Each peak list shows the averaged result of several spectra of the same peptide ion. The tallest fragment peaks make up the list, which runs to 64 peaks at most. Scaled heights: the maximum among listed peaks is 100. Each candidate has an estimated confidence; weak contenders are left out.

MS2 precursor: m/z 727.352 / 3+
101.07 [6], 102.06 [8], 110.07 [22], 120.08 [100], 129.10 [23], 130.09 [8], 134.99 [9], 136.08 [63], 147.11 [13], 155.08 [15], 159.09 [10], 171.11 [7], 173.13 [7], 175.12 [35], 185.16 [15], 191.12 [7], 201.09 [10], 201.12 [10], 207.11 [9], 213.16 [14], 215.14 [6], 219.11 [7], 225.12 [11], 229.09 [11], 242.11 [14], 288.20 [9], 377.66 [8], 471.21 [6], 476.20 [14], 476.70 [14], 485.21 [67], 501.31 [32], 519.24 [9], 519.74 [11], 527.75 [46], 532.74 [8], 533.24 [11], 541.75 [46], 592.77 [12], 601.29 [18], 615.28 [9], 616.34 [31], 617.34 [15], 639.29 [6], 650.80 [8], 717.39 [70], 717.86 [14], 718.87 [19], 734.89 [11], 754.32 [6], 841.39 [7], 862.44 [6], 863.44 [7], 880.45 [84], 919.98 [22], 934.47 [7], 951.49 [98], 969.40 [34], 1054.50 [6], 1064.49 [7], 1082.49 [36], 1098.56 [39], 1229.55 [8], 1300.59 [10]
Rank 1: PGSPYHDTNLFAYTDNVLR (confident, 99%)
PTMs: none | Elemental formula: C98H142N26O31 | Share of listed intensity explained: 74% | Backbone bonds with an ion: 13 of 18 | Protein's organism: Escherichia coli | Order not shown by the fragments: P1-G2, P4-H6, T8-N9, N16-V17
Labelled peaks: 120.08: imm. F | 951.49: y8 | 880.45: y7 | 717.39: y6 | 485.21: b9²⁺ | 136.08: imm. Y | 541.75: b10²⁺ | 1098.56: y9 | 1082.49: b10 | 175.12: y1 | 969.40: b9 | 501.31: y4 | 616.34: y5 | 110.07: imm. H | 155.08: b2 | 617.34: y5 M+1 | 185.16: internal VL-CO | 476.70: b9-NH3²⁺ | 213.16: internal VL | 242.11: b3 | 476.20: b9-H2O²⁺ | 533.24: b10-NH3²⁺ | 1300.59: b12 | 615.28: b11²⁺ | 288.20: y2 | 650.80: b12²⁺ | 532.74: b10-H2O²⁺ | 377.66: b7²⁺ | 1229.55: b11 | 219.11: internal FA | 191.12: internal FA-CO | 934.47: y8-NH3 | 639.29: b6 | 862.44: y7-H2O | 1054.50: a10 | 754.32: b7

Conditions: The material is from Escherichia coli. Fragmentation was done with HCD.